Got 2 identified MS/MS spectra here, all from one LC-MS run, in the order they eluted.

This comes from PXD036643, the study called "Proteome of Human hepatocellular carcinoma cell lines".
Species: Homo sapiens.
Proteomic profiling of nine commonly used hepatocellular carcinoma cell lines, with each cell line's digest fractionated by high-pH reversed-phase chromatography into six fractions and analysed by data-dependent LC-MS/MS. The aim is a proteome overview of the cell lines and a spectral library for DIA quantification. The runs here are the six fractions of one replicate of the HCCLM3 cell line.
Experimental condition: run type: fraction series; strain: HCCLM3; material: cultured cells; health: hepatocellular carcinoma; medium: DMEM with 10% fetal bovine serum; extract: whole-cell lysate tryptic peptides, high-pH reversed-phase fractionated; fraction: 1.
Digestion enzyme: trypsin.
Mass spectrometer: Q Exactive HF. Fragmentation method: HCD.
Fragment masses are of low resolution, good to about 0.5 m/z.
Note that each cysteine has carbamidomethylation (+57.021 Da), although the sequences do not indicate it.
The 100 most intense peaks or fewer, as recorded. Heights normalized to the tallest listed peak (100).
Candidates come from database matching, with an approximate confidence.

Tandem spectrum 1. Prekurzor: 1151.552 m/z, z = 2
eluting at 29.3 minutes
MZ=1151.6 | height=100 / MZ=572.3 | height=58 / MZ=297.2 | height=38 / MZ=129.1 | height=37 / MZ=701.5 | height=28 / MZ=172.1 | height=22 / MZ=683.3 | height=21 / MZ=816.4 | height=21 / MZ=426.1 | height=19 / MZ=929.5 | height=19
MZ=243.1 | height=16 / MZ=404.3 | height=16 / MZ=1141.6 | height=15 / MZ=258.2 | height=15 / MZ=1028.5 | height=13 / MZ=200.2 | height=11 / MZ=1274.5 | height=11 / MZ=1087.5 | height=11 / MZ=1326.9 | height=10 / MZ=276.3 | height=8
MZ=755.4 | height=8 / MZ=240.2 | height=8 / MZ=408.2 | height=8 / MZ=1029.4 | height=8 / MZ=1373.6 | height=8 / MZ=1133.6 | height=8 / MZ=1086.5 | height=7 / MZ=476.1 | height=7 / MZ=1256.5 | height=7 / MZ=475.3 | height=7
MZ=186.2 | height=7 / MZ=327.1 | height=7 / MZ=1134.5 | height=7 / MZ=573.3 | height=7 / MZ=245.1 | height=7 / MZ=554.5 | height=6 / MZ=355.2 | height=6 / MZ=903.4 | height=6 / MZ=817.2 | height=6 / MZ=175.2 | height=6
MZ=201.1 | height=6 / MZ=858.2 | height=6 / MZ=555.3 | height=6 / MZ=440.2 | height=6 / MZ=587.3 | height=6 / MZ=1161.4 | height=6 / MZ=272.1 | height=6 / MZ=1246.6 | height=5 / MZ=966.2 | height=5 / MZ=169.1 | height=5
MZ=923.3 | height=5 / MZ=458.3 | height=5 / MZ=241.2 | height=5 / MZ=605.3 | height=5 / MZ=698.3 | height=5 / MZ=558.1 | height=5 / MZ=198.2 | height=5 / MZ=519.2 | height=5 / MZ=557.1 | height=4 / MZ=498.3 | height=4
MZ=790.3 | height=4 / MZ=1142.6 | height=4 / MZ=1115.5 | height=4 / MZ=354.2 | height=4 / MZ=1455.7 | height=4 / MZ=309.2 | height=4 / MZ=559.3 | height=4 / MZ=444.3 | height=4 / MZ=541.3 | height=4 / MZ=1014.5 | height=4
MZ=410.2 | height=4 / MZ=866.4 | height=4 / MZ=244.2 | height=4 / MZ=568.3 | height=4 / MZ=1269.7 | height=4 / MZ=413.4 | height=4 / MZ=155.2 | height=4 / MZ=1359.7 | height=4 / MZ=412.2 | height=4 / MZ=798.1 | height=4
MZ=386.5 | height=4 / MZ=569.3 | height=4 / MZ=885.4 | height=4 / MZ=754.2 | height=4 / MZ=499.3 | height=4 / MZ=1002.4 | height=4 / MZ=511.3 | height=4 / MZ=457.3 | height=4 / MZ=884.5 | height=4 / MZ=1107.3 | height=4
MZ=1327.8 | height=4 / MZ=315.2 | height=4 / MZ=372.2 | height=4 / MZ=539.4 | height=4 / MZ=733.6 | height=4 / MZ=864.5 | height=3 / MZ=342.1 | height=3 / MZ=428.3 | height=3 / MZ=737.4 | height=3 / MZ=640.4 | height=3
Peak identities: 276.3 y2; 404.3 y3; 475.3 y4; 572.3 y5; 701.5 y6; 816.4 y7; 929.5 y8; 1028.5 y9; 1141.6 y10; 1269.7 y11; 1326.9 y12; 1455.7 y13; 966.2 y18++; 172.1 b2; 243.1 b3; 372.2 b4; 1161.4 b12; 1274.5 b13; 1373.6 b14; 129.1 y1-H2O; 258.2 y2-H2O; 457.3 y4-H2O; 458.3 y4-NH3; 155.2 b2-NH3; 354.2 b4-H2O; 355.2 b4-NH3; 412.2 b5-NH3; 498.3 b6-H2O; 1256.5 b13-H2O; 1246.6 a13; 573.3 y5 isotope; 817.2 y7 isotope; 1029.4 y9 isotope; 1327.8 y12 isotope
Possible identities: {"GNAEGSSDEEGKLVIDEPAKEK": "99%"}
Bond coverage: 15 of 21
From protein: Hepatoma-derived growth factor (HDGF, P51858)
Taxon: Homo sapiens

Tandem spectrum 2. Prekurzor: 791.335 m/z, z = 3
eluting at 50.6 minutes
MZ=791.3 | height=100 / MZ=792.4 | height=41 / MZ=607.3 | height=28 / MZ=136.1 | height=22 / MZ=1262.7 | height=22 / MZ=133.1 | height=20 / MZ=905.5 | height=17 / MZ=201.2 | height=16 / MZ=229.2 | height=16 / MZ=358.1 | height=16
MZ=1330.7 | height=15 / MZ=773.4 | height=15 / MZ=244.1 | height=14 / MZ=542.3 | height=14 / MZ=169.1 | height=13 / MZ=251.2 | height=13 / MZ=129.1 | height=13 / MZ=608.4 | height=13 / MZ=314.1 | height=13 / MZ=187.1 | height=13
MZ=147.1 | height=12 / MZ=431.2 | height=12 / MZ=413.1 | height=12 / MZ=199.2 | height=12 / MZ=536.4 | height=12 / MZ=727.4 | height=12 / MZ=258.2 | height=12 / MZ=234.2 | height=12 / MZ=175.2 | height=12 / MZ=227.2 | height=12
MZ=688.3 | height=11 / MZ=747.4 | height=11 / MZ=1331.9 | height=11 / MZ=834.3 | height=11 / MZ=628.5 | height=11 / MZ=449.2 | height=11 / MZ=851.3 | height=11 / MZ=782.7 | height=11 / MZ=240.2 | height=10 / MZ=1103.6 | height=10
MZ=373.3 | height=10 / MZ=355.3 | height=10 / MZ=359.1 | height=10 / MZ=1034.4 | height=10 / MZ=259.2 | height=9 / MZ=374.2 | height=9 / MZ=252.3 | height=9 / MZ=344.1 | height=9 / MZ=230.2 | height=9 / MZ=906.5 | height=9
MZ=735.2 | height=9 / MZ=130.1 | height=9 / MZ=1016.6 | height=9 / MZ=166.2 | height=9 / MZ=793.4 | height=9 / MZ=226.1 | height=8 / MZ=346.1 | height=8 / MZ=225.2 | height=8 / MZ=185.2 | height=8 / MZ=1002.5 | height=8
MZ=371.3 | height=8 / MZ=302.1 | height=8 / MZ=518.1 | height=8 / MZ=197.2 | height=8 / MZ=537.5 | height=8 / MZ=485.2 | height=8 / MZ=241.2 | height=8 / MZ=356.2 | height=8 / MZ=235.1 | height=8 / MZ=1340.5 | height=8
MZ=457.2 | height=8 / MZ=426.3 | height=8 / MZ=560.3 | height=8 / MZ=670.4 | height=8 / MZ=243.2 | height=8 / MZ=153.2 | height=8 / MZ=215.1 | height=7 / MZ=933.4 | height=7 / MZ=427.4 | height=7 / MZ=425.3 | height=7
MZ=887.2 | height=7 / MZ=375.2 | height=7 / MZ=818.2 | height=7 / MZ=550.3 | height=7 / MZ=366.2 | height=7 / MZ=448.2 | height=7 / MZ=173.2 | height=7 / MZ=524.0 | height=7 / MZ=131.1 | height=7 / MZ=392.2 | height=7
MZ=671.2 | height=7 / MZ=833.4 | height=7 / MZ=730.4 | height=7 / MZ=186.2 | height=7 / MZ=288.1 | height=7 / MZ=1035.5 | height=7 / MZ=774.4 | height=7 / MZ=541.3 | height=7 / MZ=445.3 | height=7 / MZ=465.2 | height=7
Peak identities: 147.1 y1; 234.2 y2; 153.2 y3++; 392.2 y4; 449.2 y5; 225.2 y5++; 536.4 y6; 607.3 y7; 735.2 y8; 905.5 y10; 518.1 y11++; 1262.7 y13; 258.2 b2; 688.3 b6; 851.3 b7; 426.3 b7++; 288.1 y3-NH3; 541.3 b5-H2O; 833.4 b7-H2O; 933.4 b8-NH3; 1034.4 y11 or b19++; 136.1 imm Y; 608.4 y7 isotope; 906.5 y10 isotope
Possible identities: {"QEDGEEYVCPMELGQASGSASK": "99%"}
Bond coverage: 14 of 21
From protein: Liprin-beta-1 (PPFIBP1, Q86W92)
Taxon: Homo sapiens